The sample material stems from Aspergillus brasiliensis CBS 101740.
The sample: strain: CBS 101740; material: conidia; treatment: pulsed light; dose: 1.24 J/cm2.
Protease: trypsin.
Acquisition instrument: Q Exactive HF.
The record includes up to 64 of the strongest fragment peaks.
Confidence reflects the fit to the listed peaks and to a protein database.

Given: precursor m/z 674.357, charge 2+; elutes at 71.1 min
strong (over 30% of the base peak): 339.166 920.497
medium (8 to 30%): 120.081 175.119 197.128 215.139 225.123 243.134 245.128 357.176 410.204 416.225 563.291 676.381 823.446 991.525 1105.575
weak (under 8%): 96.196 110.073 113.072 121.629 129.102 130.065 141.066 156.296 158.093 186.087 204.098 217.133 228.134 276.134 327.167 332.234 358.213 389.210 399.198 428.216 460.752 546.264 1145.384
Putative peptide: ELNAPFIFPGSR
Certainty: 99%
Formula: C63H94N16O17; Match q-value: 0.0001; Protein's organism: Aspergillus brasiliensis
Marked peaks: 175.119 = y1, 416.225 = y4, 563.291 = y5, 676.381 = y6, 823.446 = y7, 920.497 = y8, 460.752 = y8^2, 991.525 = y9, 1105.575 = y10, 243.134 = b2, 357.176 = b3, 428.216 = b4, 158.093 = y1-17, 399.198 = y4-17, 546.264 = y5-17, 225.123 = b2-18, 339.166 = b3-18, 410.204 = b4-18, 215.139 = a2, 186.087 = internal-NA, 217.133 = internal-PF-28, 228.134 = internal-LN, 245.128 = internal-PF, 358.213 = internal-PFI, 120.081 = imm(F)